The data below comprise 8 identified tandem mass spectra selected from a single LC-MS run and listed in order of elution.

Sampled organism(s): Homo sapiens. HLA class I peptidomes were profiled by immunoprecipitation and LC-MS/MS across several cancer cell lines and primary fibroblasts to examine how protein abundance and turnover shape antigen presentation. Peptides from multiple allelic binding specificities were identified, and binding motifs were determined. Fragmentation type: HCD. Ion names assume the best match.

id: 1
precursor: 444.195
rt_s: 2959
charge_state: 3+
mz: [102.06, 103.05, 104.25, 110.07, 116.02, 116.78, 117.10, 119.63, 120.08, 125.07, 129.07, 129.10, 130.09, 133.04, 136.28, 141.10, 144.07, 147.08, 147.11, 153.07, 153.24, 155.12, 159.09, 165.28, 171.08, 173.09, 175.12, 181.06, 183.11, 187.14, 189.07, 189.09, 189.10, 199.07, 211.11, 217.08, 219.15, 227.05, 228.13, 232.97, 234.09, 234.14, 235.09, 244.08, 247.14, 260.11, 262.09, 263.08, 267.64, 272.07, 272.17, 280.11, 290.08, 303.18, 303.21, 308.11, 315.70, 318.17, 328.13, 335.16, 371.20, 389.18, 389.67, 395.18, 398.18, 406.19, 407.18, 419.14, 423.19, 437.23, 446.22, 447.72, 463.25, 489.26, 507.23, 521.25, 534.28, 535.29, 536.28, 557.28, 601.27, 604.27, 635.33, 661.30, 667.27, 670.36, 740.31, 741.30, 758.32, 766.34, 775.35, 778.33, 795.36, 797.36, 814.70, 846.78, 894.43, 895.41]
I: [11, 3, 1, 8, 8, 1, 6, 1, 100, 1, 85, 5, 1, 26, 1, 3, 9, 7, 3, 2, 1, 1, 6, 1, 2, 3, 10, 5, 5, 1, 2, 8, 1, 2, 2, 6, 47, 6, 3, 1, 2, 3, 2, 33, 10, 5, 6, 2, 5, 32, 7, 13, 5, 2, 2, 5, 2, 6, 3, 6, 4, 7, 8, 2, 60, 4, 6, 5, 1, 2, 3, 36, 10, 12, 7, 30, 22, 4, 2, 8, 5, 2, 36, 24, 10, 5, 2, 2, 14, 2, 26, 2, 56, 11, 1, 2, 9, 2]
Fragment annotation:
- y(1) +K, 147.11
- y(2) +R, 303.21
- y(3) +C(+57.02), 463.25
- y(4) +A, 534.28
- y(4)^2, 267.64
- y(5) +T, 635.33
- y(5)^2, 318.17
- y(6) +C(+57.02), 795.36
- y(6)^2, 398.18
- y(7) +V, 894.43
- y(7)^2, 447.72
- y(8)^2 +F, 521.25
- y(9)^2 +C(+57.02), 601.27
- b(2) +EC(+57.02), 290.08
- y(1)-H2O, 129.10
- y(1)-NH3, 130.09
- y(3)-NH3, 446.22
- y(6)-NH3, 778.33
- y(6)-H2O^2, 389.18
- y(6)-NH3^2, 389.67
- b(2)-H2O, 272.07
- b(3)-H2O, 419.14
- a(1), 102.06
- a(2), 262.09
- TA internal, 173.09
- FV-CO internal, 219.15
- FV internal, 247.14
- VC(+57.02) internal, 260.11
- C(+57.02)F-CO internal, 280.11
- C(+57.02)F internal, 308.11
- C(+57.02)FV internal, 407.18
- F immonium, 120.08
- C(cam) immonium, 133.04
Top candidate: EC(+57.02)FVC(+57.02)TAC(+57.02)RK 99%
Intensity explained: 58%

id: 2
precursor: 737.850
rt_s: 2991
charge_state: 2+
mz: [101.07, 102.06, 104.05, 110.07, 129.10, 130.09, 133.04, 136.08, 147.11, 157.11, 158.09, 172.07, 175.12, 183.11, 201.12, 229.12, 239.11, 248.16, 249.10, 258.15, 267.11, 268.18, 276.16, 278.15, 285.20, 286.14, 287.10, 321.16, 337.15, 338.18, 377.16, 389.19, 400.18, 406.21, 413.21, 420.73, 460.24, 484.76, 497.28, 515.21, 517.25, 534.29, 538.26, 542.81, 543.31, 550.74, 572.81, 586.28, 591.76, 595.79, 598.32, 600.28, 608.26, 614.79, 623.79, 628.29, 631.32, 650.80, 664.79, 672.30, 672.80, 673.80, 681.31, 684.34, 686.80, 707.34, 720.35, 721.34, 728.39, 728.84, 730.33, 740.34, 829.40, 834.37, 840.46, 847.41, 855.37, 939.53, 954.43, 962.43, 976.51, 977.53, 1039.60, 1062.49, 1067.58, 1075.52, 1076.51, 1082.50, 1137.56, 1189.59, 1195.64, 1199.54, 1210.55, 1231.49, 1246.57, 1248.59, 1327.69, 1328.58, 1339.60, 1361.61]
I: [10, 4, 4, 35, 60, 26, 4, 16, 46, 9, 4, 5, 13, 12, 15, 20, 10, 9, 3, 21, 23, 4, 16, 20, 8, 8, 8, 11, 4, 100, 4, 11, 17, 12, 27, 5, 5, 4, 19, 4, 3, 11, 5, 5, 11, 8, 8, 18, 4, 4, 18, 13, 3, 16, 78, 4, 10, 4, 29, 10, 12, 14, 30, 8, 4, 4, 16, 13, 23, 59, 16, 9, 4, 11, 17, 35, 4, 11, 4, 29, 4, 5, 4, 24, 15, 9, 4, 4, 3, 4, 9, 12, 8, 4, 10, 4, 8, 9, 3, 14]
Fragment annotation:
- y(1) +K, 147.11
- y(2) +E, 276.16
- y(3) +H, 413.21
- y(5) +RD, 684.34
- y(6) +Y, 847.41
- y(7) +D, 962.43
- y(8) +L, 1075.52
- y(8)^2, 538.26
- y(10) +GN, 1246.57
- y(10)^2, 623.79
- y(11) +D, 1361.61
- y(11)^2, 681.31
- b(2) +ID, 229.12
- b(3) +G, 286.14
- b(4) +N, 400.18
- b(6) +LD, 628.29
- b(9) +YRD, 1062.49
- b(10) +H, 1199.54
- b(10)^2, 600.28
- b(11) +E, 1328.58
- b(11)^2, 664.79
- y(1)-H2O, 129.10
- y(1)-NH3, 130.09
- y(6)-H2O, 829.40
- y(9)-H2O^2, 586.28
- y(10)-H2O^2, 614.79
- y(11)-H2O^2, 672.30
- y(11)-NH3^2, 672.80
- b(10)-NH3^2, 591.76
- a(2), 201.12
- a(3), 258.15
- precursor-H2O^2, 728.84
- GN internal, 172.07
- HE-CO internal, 239.11
- HE-H2O internal, 249.10
- HE internal, 267.11
- DGN internal, 287.10
- E immonium, 102.06
- H immonium, 110.07
- Y immonium, 136.08
Top candidate: IDGNLDYRDHEK 99%
Intensity explained: 57%

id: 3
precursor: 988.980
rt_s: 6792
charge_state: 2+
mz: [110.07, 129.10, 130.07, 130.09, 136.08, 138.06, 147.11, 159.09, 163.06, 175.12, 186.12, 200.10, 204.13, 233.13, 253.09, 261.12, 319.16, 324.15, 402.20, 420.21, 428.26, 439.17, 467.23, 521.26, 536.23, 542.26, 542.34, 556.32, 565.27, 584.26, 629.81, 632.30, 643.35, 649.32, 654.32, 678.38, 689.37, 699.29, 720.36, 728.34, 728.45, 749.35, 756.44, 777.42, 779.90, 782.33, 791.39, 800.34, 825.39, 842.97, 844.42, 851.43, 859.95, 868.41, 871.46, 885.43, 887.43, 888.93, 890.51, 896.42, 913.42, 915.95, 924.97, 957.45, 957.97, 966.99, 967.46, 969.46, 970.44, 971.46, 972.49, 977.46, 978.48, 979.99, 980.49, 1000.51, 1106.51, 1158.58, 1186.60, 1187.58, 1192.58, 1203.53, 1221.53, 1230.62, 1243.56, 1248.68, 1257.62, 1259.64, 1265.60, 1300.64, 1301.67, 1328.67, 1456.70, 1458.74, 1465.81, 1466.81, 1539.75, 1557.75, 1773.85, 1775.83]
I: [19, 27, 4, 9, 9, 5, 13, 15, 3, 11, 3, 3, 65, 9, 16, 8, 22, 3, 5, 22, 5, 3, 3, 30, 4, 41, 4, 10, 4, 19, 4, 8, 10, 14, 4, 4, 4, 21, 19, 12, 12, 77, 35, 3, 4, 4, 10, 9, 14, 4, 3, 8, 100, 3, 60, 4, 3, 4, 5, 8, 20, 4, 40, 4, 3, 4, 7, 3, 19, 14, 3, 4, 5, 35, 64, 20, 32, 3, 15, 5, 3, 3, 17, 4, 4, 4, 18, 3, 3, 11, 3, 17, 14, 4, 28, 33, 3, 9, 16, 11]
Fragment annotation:
- y(1) +K, 147.11
- y(2) +G, 204.13
- y(3) +D, 319.16
- y(4) +T, 420.21
- y(5) +T, 521.26
- y(6) +Q, 649.32
- y(7) +A, 720.36
- y(8) +A, 791.39
- y(9) +W, 977.46
- y(10) +E, 1106.51
- y(11) +N(+0.98), 1221.53
- b(4), 428.26
- b(5) +Q, 556.32
- b(6) +S, 643.35
- b(7) +I, 756.44
- b(8) +N(+0.98), 871.46
- b(9) +E, 1000.51
- b(10) +W, 1186.60
- b(11) +A, 1257.62
- b(12) +A, 1328.67
- b(13) +Q, 1456.70
- b(14) +T, 1557.75
- b(16) +TD, 1773.85
- b(16)^2, 887.43
- b(17)^2 +G, 915.95
- y(1)-H2O, 129.10
- y(1)-NH3, 130.09
- y(2)-H2O, 186.12
- y(4)-H2O, 402.20
- y(6)-NH3, 632.30
- y(11)-H2O, 1203.53
- b(14)-H2O, 1539.75
- a(7), 728.45
- precursor-H2O^2, 979.99
- precursor-NH3^2, 980.49
- AQ internal, 200.10
- W immonium, 159.09
Top candidate: RSALQSIN(+0.98)EWAAQTTDGK 90%
Intensity explained: 49%

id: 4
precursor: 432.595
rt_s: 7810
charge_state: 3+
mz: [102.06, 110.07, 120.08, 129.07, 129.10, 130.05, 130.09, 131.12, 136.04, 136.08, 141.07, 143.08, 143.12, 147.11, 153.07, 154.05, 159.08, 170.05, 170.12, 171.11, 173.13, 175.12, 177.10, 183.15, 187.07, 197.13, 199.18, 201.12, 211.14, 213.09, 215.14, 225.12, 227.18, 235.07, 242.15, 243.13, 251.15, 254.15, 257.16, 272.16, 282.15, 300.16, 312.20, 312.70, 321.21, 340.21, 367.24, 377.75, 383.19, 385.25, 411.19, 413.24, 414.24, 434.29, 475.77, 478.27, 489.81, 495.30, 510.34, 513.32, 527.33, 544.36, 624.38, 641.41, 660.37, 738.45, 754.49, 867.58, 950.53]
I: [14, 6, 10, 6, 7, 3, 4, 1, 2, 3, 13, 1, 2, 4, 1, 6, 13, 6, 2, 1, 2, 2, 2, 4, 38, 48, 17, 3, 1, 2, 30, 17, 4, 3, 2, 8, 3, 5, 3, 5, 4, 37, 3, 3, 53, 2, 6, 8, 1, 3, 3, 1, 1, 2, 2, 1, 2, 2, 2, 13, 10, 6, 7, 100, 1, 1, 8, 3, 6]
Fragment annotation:
- y(1) +K, 147.11
- y(4) +LRQ, 544.36
- y(5) +P, 641.41
- y(5)^2, 321.21
- y(6) +I, 754.49
- y(6)^2, 377.75
- y(7) +L, 867.58
- y(7)^2, 434.29
- y(9)^2 +GE, 527.33
- b(2) +EL, 243.13
- b(3) +G, 300.16
- y(1)-H2O, 129.10
- y(1)-NH3, 130.09
- y(2)-H2O, 257.16
- y(3)-NH3, 414.24
- y(5)-NH3, 624.38
- y(5)-NH3^2, 312.70
- y(8)-H2O^2, 489.81
- b(2)-H2O, 225.12
- b(3)-H2O, 282.15
- b(4)-H2O, 411.19
- a(1), 102.06
- a(2), 215.14
- a(3), 272.16
- LG-CO internal, 143.12
- GE-CO internal, 159.08
- LG internal, 171.11
- IP-CO internal, 183.15
- GE internal, 187.07
- LI-CO internal, 199.18
- IP internal, 211.14
- LI internal, 227.18
- LGEL internal, 413.24
- PLRQ internal, 495.30
Top candidate: ELGELIPLRQK 99%
Intensity explained: 71%

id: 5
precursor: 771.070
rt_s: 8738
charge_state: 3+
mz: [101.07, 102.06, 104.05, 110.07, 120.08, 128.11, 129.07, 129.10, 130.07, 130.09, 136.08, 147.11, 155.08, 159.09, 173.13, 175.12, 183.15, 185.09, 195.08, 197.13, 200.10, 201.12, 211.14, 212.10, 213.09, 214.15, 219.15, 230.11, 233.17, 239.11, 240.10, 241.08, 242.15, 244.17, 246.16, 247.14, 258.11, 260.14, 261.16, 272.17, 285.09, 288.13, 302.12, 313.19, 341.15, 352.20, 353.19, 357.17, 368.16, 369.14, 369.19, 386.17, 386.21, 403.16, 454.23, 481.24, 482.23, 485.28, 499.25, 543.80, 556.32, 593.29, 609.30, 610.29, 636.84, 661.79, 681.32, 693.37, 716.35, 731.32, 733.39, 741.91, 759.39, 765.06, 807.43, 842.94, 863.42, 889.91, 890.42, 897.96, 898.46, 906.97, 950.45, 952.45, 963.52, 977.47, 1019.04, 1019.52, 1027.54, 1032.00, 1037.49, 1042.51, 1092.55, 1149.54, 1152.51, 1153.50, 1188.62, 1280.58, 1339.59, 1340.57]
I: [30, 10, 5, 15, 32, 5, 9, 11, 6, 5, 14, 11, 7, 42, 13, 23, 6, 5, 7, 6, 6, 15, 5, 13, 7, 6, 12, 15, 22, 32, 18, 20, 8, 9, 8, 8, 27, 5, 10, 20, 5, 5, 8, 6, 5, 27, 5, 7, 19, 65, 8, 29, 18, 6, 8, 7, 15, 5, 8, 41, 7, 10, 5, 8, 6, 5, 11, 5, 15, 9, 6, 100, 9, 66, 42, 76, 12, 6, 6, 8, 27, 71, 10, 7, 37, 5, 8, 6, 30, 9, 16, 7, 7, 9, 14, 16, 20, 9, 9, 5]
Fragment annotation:
- y(1) +R, 175.12
- y(9)^2, 543.80
- y(11)^2 +AD, 636.84
- y(12)^2 +L, 693.37
- y(13)^2 +P, 741.91
- y(14)^2 +M, 807.43
- y(15)^2 +A, 842.94
- y(16)^2 +Q, 906.97
- y(17)^2 +I, 963.52
- y(18)^2 +Q, 1027.54
- b(2) +QE, 258.11
- b(3) +Q, 386.17
- b(4) +I, 499.25
- y(13)-NH3^2, 733.39
- y(16)-H2O^2, 897.96
- y(16)-NH3^2, 898.46
- y(18)-NH3^2, 1019.04
- b(2)-H2O, 240.10
- b(2)-NH3, 241.08
- b(3)-H2O, 368.16
- b(3)-NH3, 369.14
- b(4)-H2O, 481.24
- b(4)-NH3, 482.23
- b(5)-H2O, 609.30
- b(5)-NH3, 610.29
- b(6)-NH3, 681.32
- b(10)-H2O, 1092.55
- a(1), 101.07
- a(2), 230.11
- precursor-H2O^3, 765.06
- PL-CO internal, 183.15
- QA internal, 200.10
- PL internal, 211.14
- QI-CO internal, 214.15
- QI internal, 242.15
- IQA internal, 313.19
- E immonium, 102.06
- M immonium, 104.05
Top candidate: QEQIQAMPLADSQAVREQLR 90%
Intensity explained: 57%

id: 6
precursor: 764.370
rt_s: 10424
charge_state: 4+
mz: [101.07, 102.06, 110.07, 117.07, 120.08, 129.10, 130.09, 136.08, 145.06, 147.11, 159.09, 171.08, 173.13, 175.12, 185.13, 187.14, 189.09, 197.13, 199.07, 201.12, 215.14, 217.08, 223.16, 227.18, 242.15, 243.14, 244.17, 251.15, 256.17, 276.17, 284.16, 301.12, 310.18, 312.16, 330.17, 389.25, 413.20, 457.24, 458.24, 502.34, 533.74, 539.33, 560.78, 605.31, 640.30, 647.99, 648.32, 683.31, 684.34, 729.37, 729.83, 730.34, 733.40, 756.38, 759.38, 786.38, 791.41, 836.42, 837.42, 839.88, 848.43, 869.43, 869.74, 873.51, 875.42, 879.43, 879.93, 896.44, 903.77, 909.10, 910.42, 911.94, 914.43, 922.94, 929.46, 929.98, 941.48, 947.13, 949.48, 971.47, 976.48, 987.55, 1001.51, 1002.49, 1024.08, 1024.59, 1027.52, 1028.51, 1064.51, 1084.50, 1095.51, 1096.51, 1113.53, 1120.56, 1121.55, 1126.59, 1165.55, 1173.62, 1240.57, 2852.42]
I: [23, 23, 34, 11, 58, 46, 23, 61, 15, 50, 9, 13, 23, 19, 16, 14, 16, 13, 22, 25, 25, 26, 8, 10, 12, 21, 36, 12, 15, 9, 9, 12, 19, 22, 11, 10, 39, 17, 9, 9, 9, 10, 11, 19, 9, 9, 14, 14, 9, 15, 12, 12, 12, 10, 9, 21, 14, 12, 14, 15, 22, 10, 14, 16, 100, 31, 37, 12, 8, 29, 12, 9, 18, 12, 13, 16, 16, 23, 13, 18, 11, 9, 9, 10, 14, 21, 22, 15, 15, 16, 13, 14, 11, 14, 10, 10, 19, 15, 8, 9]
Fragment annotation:
- y(1) +K, 147.11
- y(2) +Y, 310.18
- y(3) +F, 457.24
- y(12)^2, 729.83
- y(13)^2 +L, 786.38
- y(15)^2 +SV, 879.43
- y(16)^2 +S, 922.94
- y(17)^2 +P, 971.47
- y(17)^3, 647.99
- y(23)^3, 875.42
- y(24)^3 +T, 909.10
- b(2) +ES, 217.08
- b(3) +L, 330.17
- b(10), 1113.53
- y(1)-H2O, 129.10
- y(1)-NH3, 130.09
- y(16)-NH3^2, 914.43
- y(19)-NH3^2, 1084.50
- b(2)-H2O, 199.07
- b(3)-H2O, 312.16
- b(4)-H2O, 413.20
- b(10)-H2O, 1095.51
- b(12)-H2O^2, 640.30
- a(1), 102.06
- a(2), 189.09
- SL-CO internal, 173.13
- LA internal, 185.13
- LT-CO internal, 187.14
- LT-H2O internal, 197.13
- SL internal, 201.12
- LT internal, 215.14
- PGREEN internal, 683.31
- Q immonium, 101.07
- F immonium, 120.08
- Y immonium, 136.08
- y(17)^3 iso1, 648.32
- y(15)^2 iso1, 879.93
- b(10)-H2O iso1, 1096.51
Top candidate: ESLTPGREENPSSVLAQERGDVMDFYK 90%
Intensity explained: 53%

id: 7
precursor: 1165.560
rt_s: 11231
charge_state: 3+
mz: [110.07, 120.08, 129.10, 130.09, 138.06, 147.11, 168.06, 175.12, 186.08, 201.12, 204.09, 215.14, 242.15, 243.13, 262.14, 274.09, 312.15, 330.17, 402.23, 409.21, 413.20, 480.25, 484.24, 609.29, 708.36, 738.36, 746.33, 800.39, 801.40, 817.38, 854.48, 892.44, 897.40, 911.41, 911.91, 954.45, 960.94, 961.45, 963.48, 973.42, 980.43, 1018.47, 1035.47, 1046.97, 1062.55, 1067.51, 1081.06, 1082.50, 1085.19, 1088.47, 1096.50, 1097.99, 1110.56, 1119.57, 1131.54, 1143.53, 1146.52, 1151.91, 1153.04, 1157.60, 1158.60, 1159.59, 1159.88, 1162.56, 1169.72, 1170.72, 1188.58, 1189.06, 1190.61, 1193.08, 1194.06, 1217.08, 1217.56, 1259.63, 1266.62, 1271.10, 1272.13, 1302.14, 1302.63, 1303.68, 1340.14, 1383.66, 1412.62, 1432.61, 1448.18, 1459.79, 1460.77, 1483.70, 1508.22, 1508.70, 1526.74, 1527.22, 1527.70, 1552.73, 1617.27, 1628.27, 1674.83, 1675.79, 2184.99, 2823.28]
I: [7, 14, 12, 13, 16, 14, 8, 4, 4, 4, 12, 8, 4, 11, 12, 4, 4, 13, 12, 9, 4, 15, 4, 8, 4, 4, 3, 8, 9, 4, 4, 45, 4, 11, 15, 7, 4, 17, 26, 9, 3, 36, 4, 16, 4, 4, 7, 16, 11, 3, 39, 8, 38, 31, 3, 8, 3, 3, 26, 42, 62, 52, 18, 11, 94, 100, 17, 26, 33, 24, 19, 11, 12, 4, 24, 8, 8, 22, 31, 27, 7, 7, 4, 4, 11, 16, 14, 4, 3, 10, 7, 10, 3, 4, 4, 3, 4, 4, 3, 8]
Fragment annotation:
- y(1) +K, 147.11
- y(2) +D, 262.14
- y(3) +F, 409.21
- y(4) +A, 480.25
- y(5) +E, 609.29
- y(6) +V, 708.36
- y(8) +PS, 892.44
- y(9) +A, 963.48
- y(10) +V, 1062.55
- y(11) +G, 1119.57
- y(12) +A, 1190.61
- y(13) +I, 1303.68
- y(15) +GV, 1459.79
- y(21)^2, 1067.51
- y(24)^2 +PPG, 1193.08
- y(25)^2 +R, 1271.10
- y(30)^2, 1526.74
- b(2) +LE, 243.13
- b(3) +S, 330.17
- b(9), 954.45
- b(10) +R, 1110.56
- b(14)^2, 738.36
- b(17)^2 +C(+57.02)GE, 911.41
- b(18)^2 +V, 960.94
- b(19)^2 +N(+0.98), 1018.47
- b(20)^2 +G, 1046.97
- b(21)^2 +V, 1096.50
- b(22)^2 +I, 1153.04
- b(23)^2 +A, 1188.58
- b(24)^2 +G, 1217.08
- b(25)^2 +V, 1266.62
- b(26)^2 +A, 1302.14
- b(30)^2, 1508.22
- b(32)^2 +AF, 1617.27
- y(1)-H2O, 129.10
- y(1)-NH3, 130.09
- b(3)-H2O, 312.15
- a(2), 215.14
- precursor-NH3^3, 1159.88
- SL internal, 201.12
- IAG internal, 242.15
- PSVE internal, 413.20
- PSVEA internal, 484.24
- H immonium, 110.07
- F immonium, 120.08
- b(17)^2 iso1, 911.91
Top candidate: LESLSAESHRPPGNC(+57.02)GEVN(+0.98)GVIAGVAPSVEAFDK 95%
Intensity explained: 47%

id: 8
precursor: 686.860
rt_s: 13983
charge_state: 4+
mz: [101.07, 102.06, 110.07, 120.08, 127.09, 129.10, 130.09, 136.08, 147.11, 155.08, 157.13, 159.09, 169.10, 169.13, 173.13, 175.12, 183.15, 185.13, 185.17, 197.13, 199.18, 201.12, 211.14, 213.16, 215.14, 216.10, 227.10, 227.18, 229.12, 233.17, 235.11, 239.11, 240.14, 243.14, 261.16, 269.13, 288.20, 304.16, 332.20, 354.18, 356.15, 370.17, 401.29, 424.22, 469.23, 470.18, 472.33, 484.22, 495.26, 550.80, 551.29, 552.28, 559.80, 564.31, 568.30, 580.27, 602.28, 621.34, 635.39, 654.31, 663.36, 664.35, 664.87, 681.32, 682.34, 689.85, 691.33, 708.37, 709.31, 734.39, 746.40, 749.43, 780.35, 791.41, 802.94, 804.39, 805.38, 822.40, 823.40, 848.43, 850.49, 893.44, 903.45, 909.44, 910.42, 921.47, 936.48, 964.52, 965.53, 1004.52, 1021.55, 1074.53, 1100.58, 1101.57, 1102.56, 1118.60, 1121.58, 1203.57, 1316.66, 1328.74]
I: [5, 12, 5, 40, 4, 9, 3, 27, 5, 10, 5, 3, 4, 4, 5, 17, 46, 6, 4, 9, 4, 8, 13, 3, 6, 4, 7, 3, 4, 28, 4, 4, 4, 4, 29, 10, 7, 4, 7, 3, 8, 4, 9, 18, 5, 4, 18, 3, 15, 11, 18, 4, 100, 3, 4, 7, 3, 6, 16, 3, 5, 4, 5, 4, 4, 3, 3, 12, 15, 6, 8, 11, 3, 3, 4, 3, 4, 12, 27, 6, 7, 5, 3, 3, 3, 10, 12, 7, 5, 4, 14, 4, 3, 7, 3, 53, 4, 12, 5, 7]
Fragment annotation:
- y(1) +R, 175.12
- y(2) +L, 288.20
- y(3) +I, 401.29
- y(4) +A, 472.33
- y(5) +Y, 635.39
- y(6) +N, 749.43
- y(8) +NT, 964.52
- y(9) +G, 1021.55
- y(10) +P, 1118.60
- y(10)^2, 559.80
- y(12) +PI, 1328.74
- y(12)^2, 664.87
- b(2) +LF, 261.16
- b(3) +Y, 424.22
- b(4) +A, 495.26
- b(6) +PA, 663.36
- b(7) +A, 734.39
- b(8) +G, 791.41
- b(9) +G, 848.43
- b(11) +PE, 1074.53
- b(12) +E, 1203.57
- b(13) +L, 1316.66
- y(9)-NH3, 1004.52
- y(10)-H2O, 1100.58
- y(10)-NH3, 1101.57
- y(10)-H2O^2, 550.80
- y(10)-NH3^2, 551.29
- a(2), 233.17
- GP-CO internal, 127.09
- GP internal, 155.08
- AI-CO internal, 157.13
- AP internal, 169.10
- VP-CO internal, 169.13
- PI-CO internal, 183.15
- AI internal, 185.13
- LV-CO internal, 185.17
- VP internal, 197.13
- IL-CO internal, 199.18
- PI internal, 211.14
- LV internal, 213.16
- EL-CO internal, 215.14
- NT internal, 216.10
- PE internal, 227.10
- IL internal, 227.18
- YA internal, 235.11
- APA internal, 240.14
- EL internal, 243.14
- PGN internal, 269.13
- PAAGG internal, 354.18
- PEE internal, 356.15
- PGNT internal, 370.17
- PEEL internal, 469.23
- PGNTN internal, 484.22
- PEELV internal, 568.30
- E immonium, 102.06
- F immonium, 120.08
- Y immonium, 136.08
Top candidate: LFYAPAAGGPEELVPIPGNTNYAILR at M+1 90%
Intensity explained: 73%